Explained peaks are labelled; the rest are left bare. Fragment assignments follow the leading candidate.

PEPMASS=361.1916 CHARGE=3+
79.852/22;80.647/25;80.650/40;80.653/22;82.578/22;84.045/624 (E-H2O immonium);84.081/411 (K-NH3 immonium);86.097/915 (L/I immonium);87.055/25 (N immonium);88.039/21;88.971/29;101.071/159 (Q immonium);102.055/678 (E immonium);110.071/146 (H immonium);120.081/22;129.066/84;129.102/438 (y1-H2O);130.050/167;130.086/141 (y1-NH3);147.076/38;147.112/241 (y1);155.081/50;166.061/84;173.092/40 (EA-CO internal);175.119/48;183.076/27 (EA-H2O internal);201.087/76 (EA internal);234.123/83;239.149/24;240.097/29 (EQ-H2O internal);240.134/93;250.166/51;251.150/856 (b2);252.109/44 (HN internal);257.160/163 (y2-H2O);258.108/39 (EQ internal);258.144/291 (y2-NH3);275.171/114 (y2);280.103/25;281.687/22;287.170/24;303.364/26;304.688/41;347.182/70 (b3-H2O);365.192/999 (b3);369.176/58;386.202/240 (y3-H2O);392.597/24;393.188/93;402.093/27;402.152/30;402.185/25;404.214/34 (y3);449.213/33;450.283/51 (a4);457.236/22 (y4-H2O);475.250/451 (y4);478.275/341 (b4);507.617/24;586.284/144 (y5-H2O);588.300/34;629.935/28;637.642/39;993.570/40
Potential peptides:
#1 LHNLEAEQK - 99%
Mods: none | Chemical formula: C46H76N14O16 | Precursor error: -3.1 ppm | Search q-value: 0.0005 | Precursor neutral mass: 1080.553 Da | Residues the ladder does not order: L1-H2

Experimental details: The sample was prepared from Schistosoma mansoni. Conditions of this sample: material: esophageal fragment of adult worm; time: adult, 45 days after mouse infection. Protein cleavage by trypsin. The spectra were recorded on Q Exactive HF.